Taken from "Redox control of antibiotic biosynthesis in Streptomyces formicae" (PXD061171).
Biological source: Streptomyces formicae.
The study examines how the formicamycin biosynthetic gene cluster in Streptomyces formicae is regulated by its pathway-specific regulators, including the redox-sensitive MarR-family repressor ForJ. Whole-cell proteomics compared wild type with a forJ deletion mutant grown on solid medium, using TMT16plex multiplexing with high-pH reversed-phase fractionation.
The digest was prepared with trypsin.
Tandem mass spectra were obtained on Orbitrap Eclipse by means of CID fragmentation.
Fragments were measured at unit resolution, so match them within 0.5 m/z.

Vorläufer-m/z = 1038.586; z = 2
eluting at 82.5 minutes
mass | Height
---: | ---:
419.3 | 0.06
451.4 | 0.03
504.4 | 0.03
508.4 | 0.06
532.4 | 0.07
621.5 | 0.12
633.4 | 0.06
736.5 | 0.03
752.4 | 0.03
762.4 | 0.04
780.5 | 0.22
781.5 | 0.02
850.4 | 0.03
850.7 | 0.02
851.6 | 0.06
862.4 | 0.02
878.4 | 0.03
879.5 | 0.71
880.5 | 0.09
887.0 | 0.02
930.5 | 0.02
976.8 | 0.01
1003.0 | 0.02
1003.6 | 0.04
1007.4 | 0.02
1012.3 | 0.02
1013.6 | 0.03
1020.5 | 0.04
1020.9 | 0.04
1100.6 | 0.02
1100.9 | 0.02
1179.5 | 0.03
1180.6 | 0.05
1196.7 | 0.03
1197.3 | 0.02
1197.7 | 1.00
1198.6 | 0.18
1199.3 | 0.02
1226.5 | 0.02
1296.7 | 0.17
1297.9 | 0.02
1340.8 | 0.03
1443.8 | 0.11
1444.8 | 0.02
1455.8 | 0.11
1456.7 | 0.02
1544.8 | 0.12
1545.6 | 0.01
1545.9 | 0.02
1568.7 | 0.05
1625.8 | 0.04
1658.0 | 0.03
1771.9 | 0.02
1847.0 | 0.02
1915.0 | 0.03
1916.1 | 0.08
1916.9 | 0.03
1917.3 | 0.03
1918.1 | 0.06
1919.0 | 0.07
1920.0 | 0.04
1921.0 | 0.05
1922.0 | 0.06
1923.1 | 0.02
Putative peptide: [TMTpro]-NITFVPSYNDLGK[TMTpro]
Confidence: 99%
Elemental formula: C83[13C]14H152N18[15N]4O27; Calculated mass: 2075.1548 Da; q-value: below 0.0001; Species: Streptomyces formicae; Precursor neutral mass: 2075.157 Da; Stretches of unproven order: none
Peaks accounted for:
  419.3 b1
  451.4 y1
  504.4 a2
  508.4 y2
  532.4 b2
  621.5 y3
  633.4 b3
  736.5 y4
  752.4 a4
  762.4 b4-H2O
  780.5 b4
  781.5 b4 isotope
  850.4 y5
  851.6 a5
  879.5 b5
  880.5 b5 isotope
  1013.6 y6
  1100.6 y7
  1180.6 y8-NH3
  1197.7 y8
  1198.6 y8 isotope
  1296.7 y9
  1340.8 b9
  1443.8 y10
  1444.8 y10 isotope
  1455.8 b10
  1456.7 b10 isotope
  1544.8 y11
  1568.7 b11
  1625.8 b12
  1658.0 y12